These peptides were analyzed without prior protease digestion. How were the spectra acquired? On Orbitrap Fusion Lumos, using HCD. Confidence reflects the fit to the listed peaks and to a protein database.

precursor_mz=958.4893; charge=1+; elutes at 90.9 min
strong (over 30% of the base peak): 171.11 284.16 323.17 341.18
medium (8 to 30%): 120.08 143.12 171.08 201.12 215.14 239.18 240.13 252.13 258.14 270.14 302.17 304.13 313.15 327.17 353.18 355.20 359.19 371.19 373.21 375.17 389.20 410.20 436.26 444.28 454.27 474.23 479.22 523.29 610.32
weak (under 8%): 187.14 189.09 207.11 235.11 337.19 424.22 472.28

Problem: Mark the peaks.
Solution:
313.15,y2
171.11,b2
258.14,b3
359.19,b4
472.28,b5
341.18,b4-H2O
454.27,b5-H2O
143.12,a2
444.28,a5
284.16,STI-H2O internal
302.17,STI internal
389.20,STIS internal
120.08,F immonium

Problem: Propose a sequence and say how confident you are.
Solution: AVSTISSFF [0.99]